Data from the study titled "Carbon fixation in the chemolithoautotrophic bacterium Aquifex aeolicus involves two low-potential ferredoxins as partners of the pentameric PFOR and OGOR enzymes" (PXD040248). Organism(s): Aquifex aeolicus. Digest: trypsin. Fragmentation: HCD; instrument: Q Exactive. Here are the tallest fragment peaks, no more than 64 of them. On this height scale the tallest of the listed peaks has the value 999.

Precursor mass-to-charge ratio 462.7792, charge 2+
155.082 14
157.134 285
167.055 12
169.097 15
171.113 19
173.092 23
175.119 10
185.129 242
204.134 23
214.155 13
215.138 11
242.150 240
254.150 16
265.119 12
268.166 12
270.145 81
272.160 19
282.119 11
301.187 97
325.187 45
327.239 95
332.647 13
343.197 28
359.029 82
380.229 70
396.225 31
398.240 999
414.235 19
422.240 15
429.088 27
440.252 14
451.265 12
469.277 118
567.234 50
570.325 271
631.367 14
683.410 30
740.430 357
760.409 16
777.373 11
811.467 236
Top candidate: IAGITAPPGK [0.99]
Modified residues: none | Molecular formula: C42H73N11O12 | Calculated mass: 923.5440 Da | Precursor mass error: -0.2 ppm | Explained intensity: 87% | Bonds covered: 8 of 9 | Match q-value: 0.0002 | Source protein: Succinate--CoA ligase [ADP-forming] subunit alpha (sucD, O67547) | Observed mass: 923.544 Da | Cleavage: one end was not made by the enzyme | Order taken from the database: G9-K10
Explained peaks:
m/z 155.082: int PG
m/z 157.134: a2
m/z 169.097: int AP
m/z 171.113: int GI
m/z 173.092: int TA
m/z 185.129: b2
m/z 204.134: y2
m/z 214.155: a3
m/z 215.138: int IT
m/z 242.150: b3
m/z 254.150: int GIT-H2O
m/z 270.145: int TAP
m/z 272.160: int GIT
m/z 301.187: y3
m/z 343.197: int AGIT
m/z 380.229: y4-H2O
m/z 398.240: y4
m/z 469.277: y5
m/z 570.325: y6
m/z 683.410: y7
m/z 740.430: y8
m/z 811.467: y9